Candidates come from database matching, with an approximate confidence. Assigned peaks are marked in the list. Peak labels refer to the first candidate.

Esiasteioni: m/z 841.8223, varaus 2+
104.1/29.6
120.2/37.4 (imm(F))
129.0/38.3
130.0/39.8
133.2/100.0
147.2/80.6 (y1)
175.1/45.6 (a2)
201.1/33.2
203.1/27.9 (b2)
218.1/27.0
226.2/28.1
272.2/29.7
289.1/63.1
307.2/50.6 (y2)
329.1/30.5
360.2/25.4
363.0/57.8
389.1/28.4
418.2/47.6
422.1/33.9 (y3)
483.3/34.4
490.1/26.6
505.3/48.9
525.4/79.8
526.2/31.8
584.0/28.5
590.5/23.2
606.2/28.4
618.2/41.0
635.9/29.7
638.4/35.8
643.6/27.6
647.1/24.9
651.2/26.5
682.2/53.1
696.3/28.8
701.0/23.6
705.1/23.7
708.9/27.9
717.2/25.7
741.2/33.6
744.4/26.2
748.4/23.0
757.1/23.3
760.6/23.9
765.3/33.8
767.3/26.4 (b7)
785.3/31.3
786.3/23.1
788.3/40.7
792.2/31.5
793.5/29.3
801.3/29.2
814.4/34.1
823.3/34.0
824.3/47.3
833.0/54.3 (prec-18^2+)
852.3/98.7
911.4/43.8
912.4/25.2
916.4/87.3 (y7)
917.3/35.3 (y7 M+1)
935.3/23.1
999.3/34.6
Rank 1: MAC[Carbamidomethyl]GAEFSM[Oxidation]LM[Oxidation]DC[Carbamidomethyl]K [very high]
Modified residues: carbamidomethylation on C3, oxidation on M9, oxidation on M11 and carbamidomethylation on C13 | Chemical formula: C66H107N17O24S5 | Precursor error: +1.3 ppm | Explained intensity: 20% | Bonds covered: 5 of 13 | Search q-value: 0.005 | Protein: Protein RCC2 (Rcc2, Q8BK67) | Protein positions: 257-270 | Species: Mus musculus | Measured neutral mass: 1681.630 Da | Stretches of unproven order: M1-A2, C3-F7, S8-M11

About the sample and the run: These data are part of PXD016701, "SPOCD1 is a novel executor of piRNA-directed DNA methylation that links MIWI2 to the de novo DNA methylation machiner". The sample derives from Mus musculus. The study asks how the piRNA-guided protein MIWI2 directs de novo DNA methylation of young transposable elements in male foetal germ cells. Anti-HA affinity purifications from foetal testes of mice carrying HA-tagged SPOCD1 were compared with the same purification from wild-type testes to find SPOCD1-associated proteins, with lysates treated with benzonase. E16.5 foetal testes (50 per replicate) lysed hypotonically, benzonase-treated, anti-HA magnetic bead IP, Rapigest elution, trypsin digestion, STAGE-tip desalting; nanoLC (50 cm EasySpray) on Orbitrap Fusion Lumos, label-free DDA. Conditions of this sample: material: foetal testis; time: embryonic day 16.5; genotype: wild type; treatment: benzonase; extract: anti-HA immunoprecipitation. Enzyme used for proteolysis: trypsin. The mass spectrometer used was Orbitrap Fusion Lumos, with HCD as the fragmentation method. The fragment scans are low resolution (about ±0.5 m/z).